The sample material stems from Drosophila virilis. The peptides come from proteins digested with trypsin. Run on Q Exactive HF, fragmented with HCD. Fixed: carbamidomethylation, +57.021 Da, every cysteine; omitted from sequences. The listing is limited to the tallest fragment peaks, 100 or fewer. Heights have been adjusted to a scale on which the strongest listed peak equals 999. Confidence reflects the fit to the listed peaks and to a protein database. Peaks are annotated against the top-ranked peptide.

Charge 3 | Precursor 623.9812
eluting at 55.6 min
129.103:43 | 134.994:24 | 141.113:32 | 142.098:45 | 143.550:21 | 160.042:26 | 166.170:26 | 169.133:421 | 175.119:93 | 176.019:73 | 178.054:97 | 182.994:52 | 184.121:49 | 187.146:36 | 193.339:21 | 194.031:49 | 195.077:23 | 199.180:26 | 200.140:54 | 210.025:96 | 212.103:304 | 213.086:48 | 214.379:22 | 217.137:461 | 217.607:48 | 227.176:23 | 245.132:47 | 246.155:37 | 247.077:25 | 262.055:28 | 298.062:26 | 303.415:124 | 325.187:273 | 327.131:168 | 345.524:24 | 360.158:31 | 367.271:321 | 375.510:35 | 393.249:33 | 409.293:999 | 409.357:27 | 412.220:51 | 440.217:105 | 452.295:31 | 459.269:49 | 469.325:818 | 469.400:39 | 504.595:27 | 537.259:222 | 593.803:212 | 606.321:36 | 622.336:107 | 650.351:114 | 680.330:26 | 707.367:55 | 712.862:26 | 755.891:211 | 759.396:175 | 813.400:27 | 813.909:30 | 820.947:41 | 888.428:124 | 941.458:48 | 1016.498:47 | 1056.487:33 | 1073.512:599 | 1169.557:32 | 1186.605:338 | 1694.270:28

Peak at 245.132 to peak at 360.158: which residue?
Observed difference: 115.026. Matching residue: aspartate (D). Residue mass: 115.027.

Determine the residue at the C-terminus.
It is arginine (R).

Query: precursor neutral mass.
Neutral mass: 1868.922 Da; formula: (m/z − 1.00728) × 3.

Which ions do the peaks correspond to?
[(175.119, "y1"), (217.137, "a2"), (245.132, "b2"), (246.155, "y2"), (325.187, "int(PNI)"), (327.131, "int(DPN)"), (360.158, "b3"), (440.217, "int(DPNI)"), (459.269, "y4"), (537.259, "y9(2+)"), (593.803, "y10(2+)"), (622.336, "y5"), (650.351, "y11(2+)"), (707.367, "y12(2+)"), (755.891, "y13(2+)"), (759.396, "y6"), (813.400, "y14(2+)"), (888.428, "y7"), (1016.498, "y8"), (1056.487, "y9-17"), (1073.512, "y9"), (1169.557, "y10-17"), (1186.605, "y10")]

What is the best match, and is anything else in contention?
IMDPNIIGQEHYNVAR 0.99

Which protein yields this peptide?
ATP synthase subunit beta (DVIR88_6g0010, D0Z794), residues 405 to 420; it is shared, with other genes numbering 1.

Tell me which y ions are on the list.
y1, y2, y4, y5, y6, y7, y8, y9, y10, y11, y12, y13 and y14.

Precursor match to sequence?
The mass error is +0.8 ppm, as the calculated m/z is 623.9807.

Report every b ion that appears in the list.
b2 and b3.